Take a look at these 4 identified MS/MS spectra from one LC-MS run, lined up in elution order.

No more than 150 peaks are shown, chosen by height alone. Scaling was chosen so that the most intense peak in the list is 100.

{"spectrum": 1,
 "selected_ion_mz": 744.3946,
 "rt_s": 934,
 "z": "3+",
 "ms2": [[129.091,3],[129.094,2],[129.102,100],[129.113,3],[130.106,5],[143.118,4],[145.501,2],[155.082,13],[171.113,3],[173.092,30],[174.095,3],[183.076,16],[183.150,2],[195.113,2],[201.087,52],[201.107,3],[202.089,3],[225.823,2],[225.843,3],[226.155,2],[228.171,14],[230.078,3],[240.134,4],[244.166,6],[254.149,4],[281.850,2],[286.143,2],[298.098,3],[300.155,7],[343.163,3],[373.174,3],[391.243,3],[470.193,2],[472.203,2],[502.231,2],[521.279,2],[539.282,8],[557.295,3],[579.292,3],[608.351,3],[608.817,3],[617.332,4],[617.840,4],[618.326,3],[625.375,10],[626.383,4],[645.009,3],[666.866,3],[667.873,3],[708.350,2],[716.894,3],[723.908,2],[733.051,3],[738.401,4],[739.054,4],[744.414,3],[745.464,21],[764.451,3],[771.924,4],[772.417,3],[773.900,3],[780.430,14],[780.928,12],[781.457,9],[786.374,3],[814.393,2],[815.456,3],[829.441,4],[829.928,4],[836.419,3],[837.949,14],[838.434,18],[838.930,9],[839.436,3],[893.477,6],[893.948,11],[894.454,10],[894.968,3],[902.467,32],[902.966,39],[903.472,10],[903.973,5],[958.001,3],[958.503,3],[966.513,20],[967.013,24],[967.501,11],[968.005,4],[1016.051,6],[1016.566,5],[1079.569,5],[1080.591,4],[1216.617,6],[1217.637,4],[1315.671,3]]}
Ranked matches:
  EAVKEDNLVHWERPQRPK	high
Mods: none | Precursor error: +0.6 ppm | Explained intensity: 72% | Taxon: Homo sapiens | Neutral mass: 2230.162 Da
Peak labels:
- y2, 244.166
- y5, 625.375
- y6++, 391.243
- y9++, 617.332
- y10++, 666.866
- y12++, 780.430
- y13++, 837.949
- y14++, 902.467
- y15++, 966.513
- y16++, 1016.051
- b2, 201.087
- b3, 300.155
- b5, 557.295
- b7, 786.374
- y1-H2O, 129.102
- y2-H2O, 226.155
- y5-NH3, 608.351
- y6-NH3, 764.451
- y8-NH3, 1079.569
- y9-NH3, 1216.617
- y9-NH3++, 608.817
- y12-NH3++, 771.924
- y13-NH3++, 829.441
- y14-NH3++, 893.948
- y15-NH3++, 958.001
- b2-H2O, 183.076
- b5-H2O, 539.282
- a2, 173.092
- precursor-H2O+++, 738.401
- int(AV-CO), 143.118
- int(AV), 171.113
- int(VK), 228.171
- int(DN), 230.078
- int(DNL), 343.163
- int(KED), 373.174
- int(EDNL), 472.203
- R immonium, 129.113
- y1-H2O isotope, 130.106
- a2 isotope, 174.095
- b2 isotope, 202.089
- y5 isotope, 626.383
- y12++ isotope, 780.928
- y14-NH3++ isotope, 894.454
- y14++ isotope, 902.966
- y14++ 2nd isotope, 903.472
- y14++ 3rd isotope, 903.973
- y15-NH3++ isotope, 958.503
- y15++ isotope, 967.013

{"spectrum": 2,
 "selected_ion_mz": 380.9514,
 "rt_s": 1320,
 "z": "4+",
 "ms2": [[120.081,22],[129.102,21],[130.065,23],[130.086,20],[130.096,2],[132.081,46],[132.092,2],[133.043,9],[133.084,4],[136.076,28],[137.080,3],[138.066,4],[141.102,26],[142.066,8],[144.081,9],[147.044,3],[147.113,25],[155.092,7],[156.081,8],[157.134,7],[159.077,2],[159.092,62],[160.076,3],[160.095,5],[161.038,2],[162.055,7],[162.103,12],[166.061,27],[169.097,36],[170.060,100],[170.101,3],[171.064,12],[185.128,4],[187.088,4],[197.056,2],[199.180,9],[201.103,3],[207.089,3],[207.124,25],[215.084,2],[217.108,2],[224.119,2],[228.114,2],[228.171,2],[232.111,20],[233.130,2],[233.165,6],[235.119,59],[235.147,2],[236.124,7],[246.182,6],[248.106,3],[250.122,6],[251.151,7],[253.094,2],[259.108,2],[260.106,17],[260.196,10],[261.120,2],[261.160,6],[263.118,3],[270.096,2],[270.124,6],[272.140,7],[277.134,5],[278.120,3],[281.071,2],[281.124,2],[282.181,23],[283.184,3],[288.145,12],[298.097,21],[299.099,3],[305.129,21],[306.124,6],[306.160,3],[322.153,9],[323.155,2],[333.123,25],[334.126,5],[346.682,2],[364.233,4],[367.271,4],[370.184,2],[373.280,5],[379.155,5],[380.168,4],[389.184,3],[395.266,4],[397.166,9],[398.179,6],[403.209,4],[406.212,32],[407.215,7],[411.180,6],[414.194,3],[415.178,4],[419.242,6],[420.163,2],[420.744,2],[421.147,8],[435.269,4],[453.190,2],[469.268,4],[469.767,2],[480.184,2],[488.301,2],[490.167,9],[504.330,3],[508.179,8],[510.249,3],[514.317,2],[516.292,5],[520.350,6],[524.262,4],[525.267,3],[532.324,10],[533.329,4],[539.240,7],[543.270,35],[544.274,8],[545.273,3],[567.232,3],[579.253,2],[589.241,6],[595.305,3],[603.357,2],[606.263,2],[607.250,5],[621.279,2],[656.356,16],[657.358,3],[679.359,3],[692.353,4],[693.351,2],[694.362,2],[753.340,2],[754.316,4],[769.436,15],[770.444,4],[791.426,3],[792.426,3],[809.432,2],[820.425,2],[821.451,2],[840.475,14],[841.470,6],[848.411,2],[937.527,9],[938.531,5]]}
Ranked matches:
  WYPHPALIHC[Carbamidomethyl]VK	high
Mods: carbamidomethylation on C10 | Precursor error: +0.4 ppm | Explained intensity: 35% | Taxon: Homo sapiens | Neutral mass: 1519.776 Da
Peak labels:
- y1, 147.113
- y2, 246.182
- y3, 406.212
- y4, 543.270
- y4++, 272.140
- y5, 656.356
- y6, 769.436
- y7, 840.475
- y7++, 420.744
- y8, 937.527
- y8++, 469.268
- y1-H2O, 129.102
- y1-NH3, 130.086
- y2-H2O, 228.171
- y3-NH3, 389.184
- a2, 322.153
- int(PAL), 282.181
- int(LIH), 364.233
- int(PALI), 395.266
- int(HC[Carbamidomethyl]V), 397.166
- int(PHPA), 403.209
- int(IHC[Carbamidomethyl]), 411.180
- int(HPAL), 419.242
- int(ALIH), 435.269
- int(IHC[Carbamidomethyl]V), 510.249
- int(PHPAL), 516.292
- int(LIHC[Carbamidomethyl]), 524.262
- int(PALIH), 532.324
- int(PALIHC[Carbamidomethyl]), 692.353
- C(cam) immonium, 133.043
- Y immonium, 136.076
- W immonium, 159.092
- Y immonium isotope, 137.080
- W immonium isotope, 160.095
- int(PAL) isotope, 283.184
- a2 isotope, 323.155
- y3 isotope, 407.215
- y8++ isotope, 469.767
- int(LIHC[Carbamidomethyl]) isotope, 525.267
- int(PALIH) isotope, 533.329
- y4 isotope, 544.274
- y4 2nd isotope, 545.273
- y5 isotope, 657.358
- int(PALIHC[Carbamidomethyl]) isotope, 693.351
- y6 isotope, 770.444
- y8 isotope, 938.531

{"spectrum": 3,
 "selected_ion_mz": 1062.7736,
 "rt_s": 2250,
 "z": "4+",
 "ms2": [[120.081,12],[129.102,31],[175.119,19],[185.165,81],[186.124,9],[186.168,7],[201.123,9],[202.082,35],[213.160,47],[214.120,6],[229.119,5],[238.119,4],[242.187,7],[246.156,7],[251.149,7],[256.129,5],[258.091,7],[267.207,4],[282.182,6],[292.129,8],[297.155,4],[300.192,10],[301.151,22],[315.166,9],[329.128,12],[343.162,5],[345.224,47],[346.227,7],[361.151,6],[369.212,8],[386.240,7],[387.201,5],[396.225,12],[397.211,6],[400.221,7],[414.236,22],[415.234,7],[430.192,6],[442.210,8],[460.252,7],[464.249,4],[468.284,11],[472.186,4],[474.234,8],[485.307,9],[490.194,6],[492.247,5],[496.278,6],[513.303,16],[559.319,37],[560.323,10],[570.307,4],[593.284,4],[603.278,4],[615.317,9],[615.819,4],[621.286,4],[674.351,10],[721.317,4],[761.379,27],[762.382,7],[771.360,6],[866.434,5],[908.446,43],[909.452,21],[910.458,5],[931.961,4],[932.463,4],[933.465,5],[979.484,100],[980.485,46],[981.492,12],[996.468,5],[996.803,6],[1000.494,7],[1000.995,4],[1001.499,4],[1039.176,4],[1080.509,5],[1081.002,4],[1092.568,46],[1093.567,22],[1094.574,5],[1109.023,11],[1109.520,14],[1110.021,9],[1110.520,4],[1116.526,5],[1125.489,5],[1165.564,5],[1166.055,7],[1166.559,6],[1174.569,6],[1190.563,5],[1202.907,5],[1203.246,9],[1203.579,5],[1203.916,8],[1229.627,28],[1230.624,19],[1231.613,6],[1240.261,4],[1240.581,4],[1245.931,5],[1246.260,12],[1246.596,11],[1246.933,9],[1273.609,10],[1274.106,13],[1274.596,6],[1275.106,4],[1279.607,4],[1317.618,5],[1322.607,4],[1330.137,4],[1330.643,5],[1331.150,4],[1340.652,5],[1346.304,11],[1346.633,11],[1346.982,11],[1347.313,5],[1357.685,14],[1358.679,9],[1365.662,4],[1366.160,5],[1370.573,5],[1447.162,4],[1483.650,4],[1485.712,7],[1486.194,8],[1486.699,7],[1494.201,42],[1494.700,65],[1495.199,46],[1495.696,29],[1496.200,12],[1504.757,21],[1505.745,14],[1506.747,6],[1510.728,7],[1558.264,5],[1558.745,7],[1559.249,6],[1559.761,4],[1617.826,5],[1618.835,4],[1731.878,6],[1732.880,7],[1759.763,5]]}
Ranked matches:
  VLSNVESGFSLKPC[Carbamidomethyl]ALSEIGC[Carbamidomethyl]HMNIFQHLAFSDVDVAR	high
Mods: carbamidomethylation on C14 and carbamidomethylation on C21 | Precursor error: +1.2 ppm | Explained intensity: 81% | Taxon: Homo sapiens | Neutral mass: 4247.065 Da
Peak labels:
- y1, 175.119
- y2, 246.156
- y3, 345.224
- y4, 460.252
- y5, 559.319
- y6, 674.351
- y7, 761.379
- y8, 908.446
- y9, 979.484
- y10, 1092.568
- y11, 1229.627
- y11++, 615.317
- y12, 1357.685
- y13, 1504.757
- y14, 1617.826
- y15, 1731.878
- y16++, 931.961
- y17++, 1000.494
- y18++, 1080.509
- y19++, 1109.023
- y20++, 1165.564
- y22++, 1273.609
- y23++, 1330.137
- y24++, 1365.662
- y26++, 1494.201
- y26+++, 996.468
- y27++, 1558.264
- y27+++, 1039.176
- y32+++, 1202.907
- y33+++, 1245.931
- b2, 213.160
- b3, 300.192
- b4, 414.236
- b5, 513.303
- b9, 933.465
- y12-NH3, 1340.652
- b3-H2O, 282.182
- b4-H2O, 396.225
- b4-NH3, 397.211
- b5-NH3, 496.278
- b21-NH3++, 1116.526
- a2, 185.165
- a4, 386.240
- a5, 485.307
- int(NV-CO), 186.124
- int(LS), 201.123
- int(SN), 202.082
- int(NV), 214.120
- int(VE), 229.119
- int(LK), 242.187
- int(HL), 251.149
- int(PC[Carbamidomethyl]), 258.091
- int(SGF), 292.129
- int(LSN-H2O), 297.155
- int(SNV), 301.151
- int(LSN), 315.166
- int(PC[Carbamidomethyl]A), 329.128
- int(NVE), 343.162
- int(SNVE), 430.192
- int(PC[Carbamidomethyl]AL), 442.210
- F immonium, 120.081
- a2 isotope, 186.168
- y3 isotope, 346.227
- y5 isotope, 560.323
- y11++ isotope, 615.819
- y7 isotope, 762.382
- y8 isotope, 909.452
- y8 2nd isotope, 910.458
- y16++ isotope, 932.463
- y9 isotope, 980.485
- y9 2nd isotope, 981.492
- y26+++ isotope, 996.803
- y17++ isotope, 1000.995
- y17++ 2nd isotope, 1001.499
- y18++ isotope, 1081.002
- y10 isotope, 1093.567
- y10 2nd isotope, 1094.574
- y19++ isotope, 1109.520
- y19++ 2nd isotope, 1110.021
- y19++ 3rd isotope, 1110.520
- y20++ isotope, 1166.055
- y20++ 2nd isotope, 1166.559
- y32+++ isotope, 1203.246
- y32+++ 2nd isotope, 1203.579
- y32+++ 3rd isotope, 1203.916
- y11 isotope, 1230.624
- y33+++ isotope, 1246.260
- y33+++ 2nd isotope, 1246.596
- y33+++ 3rd isotope, 1246.933
- y22++ isotope, 1274.106
- y23++ isotope, 1330.643
- y23++ 2nd isotope, 1331.150
- y12 isotope, 1358.679
- y24++ isotope, 1366.160
- y26++ isotope, 1494.700
- y26++ 2nd isotope, 1495.199
- y26++ 3rd isotope, 1495.696
- y14 isotope, 1618.835
- y15 isotope, 1732.880

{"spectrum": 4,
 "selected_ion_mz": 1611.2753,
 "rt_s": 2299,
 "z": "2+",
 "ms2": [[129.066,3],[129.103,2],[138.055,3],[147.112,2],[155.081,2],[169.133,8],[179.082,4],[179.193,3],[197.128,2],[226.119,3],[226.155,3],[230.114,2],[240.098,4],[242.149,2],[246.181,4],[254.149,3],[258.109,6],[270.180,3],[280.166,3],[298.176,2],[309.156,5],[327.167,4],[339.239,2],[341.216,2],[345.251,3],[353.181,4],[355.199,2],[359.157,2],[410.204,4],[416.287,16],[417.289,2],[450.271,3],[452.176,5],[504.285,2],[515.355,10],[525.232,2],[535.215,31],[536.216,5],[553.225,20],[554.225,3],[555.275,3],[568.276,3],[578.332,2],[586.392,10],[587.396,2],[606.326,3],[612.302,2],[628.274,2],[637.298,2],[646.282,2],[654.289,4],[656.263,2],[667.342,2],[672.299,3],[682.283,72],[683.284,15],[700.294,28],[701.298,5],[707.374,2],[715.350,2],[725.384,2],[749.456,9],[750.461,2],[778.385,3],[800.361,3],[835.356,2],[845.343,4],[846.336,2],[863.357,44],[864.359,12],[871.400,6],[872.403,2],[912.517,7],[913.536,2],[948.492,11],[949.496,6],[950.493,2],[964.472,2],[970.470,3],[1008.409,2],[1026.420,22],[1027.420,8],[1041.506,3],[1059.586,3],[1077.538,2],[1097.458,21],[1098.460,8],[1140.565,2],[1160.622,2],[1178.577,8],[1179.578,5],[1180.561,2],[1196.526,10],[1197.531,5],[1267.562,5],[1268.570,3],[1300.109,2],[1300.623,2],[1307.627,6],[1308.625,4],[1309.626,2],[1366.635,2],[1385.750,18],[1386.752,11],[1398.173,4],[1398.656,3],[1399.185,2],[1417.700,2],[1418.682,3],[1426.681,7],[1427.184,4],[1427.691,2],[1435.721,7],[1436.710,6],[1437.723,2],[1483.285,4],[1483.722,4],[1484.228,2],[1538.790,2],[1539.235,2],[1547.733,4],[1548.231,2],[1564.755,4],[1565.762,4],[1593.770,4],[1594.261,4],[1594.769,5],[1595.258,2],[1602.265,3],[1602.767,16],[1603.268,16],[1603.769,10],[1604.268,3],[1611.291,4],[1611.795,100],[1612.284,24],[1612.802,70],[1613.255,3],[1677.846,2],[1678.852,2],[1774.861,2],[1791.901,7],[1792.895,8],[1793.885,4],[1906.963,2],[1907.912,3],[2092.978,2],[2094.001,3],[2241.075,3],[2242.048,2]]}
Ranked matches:
  EQLGPVTQEFWDNLEKETEGLRQEMSK	fairly high
Mods: none | Precursor error: +0.4 ppm | Explained intensity: 18% | Taxon: Homo sapiens | Neutral mass: 3220.536 Da
Peak labels:
- y1, 147.112
- y6, 778.385
- y8, 948.492
- y9, 1077.538
- y10, 1178.577
- y11, 1307.627
- y12, 1435.721
- y13, 1564.755
- y14, 1677.846
- y15, 1791.901
- y17, 2092.978
- b2, 258.109
- b7, 725.384
- y1-H2O, 129.103
- y12-H2O, 1417.700
- y13-NH3, 1547.733
- y15-NH3, 1774.861
- b2-H2O, 240.098
- b3-H2O, 353.181
- b4-H2O, 410.204
- b6-H2O, 606.326
- b7-H2O, 707.374
- b9-H2O, 964.472
- a2, 230.114
- precursor-H2O++, 1602.265
- precursor-NH3++, 1602.767
- y8 isotope, 949.496
- y8 2nd isotope, 950.493
- y10 isotope, 1179.578
- y11 isotope, 1308.625
- y11 2nd isotope, 1309.626
- y13 isotope, 1565.762
- precursor-NH3++ isotope, 1603.268
- precursor-NH3++ 2nd isotope, 1603.769
- precursor-NH3++ 3rd isotope, 1604.268
- y14 isotope, 1678.852
- y15 isotope, 1792.895
- y15 2nd isotope, 1793.885

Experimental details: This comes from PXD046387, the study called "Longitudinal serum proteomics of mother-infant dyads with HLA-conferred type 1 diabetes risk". Species: Homo sapiens. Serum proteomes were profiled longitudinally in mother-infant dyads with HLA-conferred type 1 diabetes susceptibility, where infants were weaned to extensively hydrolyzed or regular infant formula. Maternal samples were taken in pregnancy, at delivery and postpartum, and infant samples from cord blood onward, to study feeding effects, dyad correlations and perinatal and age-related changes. Experimental condition: material: serum; clinical group: HLA-conferred type 1 diabetes risk; time: time of delivery. The protease used was trypsin. Peptides were fragmented with HCD and the spectra were recorded on Q Exactive HF.